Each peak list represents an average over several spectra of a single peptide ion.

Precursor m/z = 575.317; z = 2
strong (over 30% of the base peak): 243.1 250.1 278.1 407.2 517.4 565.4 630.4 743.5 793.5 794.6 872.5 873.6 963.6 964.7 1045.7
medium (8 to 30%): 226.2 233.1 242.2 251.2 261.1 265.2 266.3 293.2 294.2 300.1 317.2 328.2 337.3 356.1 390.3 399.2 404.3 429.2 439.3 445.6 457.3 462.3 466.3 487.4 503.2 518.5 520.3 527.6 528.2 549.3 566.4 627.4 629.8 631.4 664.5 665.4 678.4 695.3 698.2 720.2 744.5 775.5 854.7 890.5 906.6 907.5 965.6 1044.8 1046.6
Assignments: y3 +AAR = 317.2 | y4 +S = 404.3 | y5 +I = 517.4 | y6 +I = 630.4 | y7 +L = 743.5 | y8 +E = 872.5 | b2 +NY = 278.1 | b3 +E = 407.2 | b4 +L = 520.3 | b2-NH3 = 261.1 | b4-NH3 = 503.2 | a2 = 250.1 | y6+i = 631.4 | y7+i = 744.5 | y8+i = 873.6
Candidate peptides:
1. NYELIISAAR (confident)
Modified residues: none
Molecular formula: C51H84N14O16
Theoretical neutral mass: 1148.6190 Da
Share of listed intensity explained: 44%
Bonds covered: 6 of 9
Source protein: Putative glycosyltransferase WbbK (wbbK, P37751)
Protein positions: 212-221
Protein's organism: Escherichia coli

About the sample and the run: Taxonomy: Escherichia coli. Ions fragmented via HCD. Low-resolution MS/MS; allow 0.5 m/z on fragment masses.